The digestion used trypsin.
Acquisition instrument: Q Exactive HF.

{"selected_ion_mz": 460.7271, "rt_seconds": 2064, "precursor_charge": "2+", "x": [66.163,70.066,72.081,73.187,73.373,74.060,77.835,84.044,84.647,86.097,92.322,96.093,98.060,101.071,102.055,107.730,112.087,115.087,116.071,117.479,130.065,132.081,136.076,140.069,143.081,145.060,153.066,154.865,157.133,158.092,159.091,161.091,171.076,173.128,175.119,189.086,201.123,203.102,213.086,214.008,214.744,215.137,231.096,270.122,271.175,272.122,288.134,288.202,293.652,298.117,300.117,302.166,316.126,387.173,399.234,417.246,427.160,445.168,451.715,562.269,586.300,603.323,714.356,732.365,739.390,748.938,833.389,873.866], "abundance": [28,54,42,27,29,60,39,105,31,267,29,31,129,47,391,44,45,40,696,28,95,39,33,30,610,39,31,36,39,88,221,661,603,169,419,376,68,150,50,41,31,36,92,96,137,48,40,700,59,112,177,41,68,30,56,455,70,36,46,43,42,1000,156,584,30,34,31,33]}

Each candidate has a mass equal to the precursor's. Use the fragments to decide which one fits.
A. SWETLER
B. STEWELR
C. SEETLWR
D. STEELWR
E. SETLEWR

Select B (STEWELR).

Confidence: 0.99
What each peak is: 603.323 (y4), 288.202 (y2), 161.091 (a2), 171.076 (b2-H2O), 732.365 (y5), 417.246 (y3), 175.119 (y1), 102.055 (imm E), 189.086 (b2), 86.097 (imm L/I), 159.091 (imm W), 300.117 (b3-H2O), 714.356 (y5-H2O), 203.102 (internal TE-CO), 271.175 (y2-NH3), 298.117 (internal EW-H2O), 84.044 (imm E-H2O), 231.096 (internal TE), 158.092 (y1-NH3), 427.160 (internal EWE-H2O), 316.126 (internal EW), 74.060 (imm T), 293.652 (y4-NH3^2+), 399.234 (y3-H2O), 213.086 (internal TE-H2O), 112.087 (imm R-NH3), 586.300 (y4-NH3), 302.166 (y4^2+), 288.134 (internal EW-CO), 445.168 (internal EWE)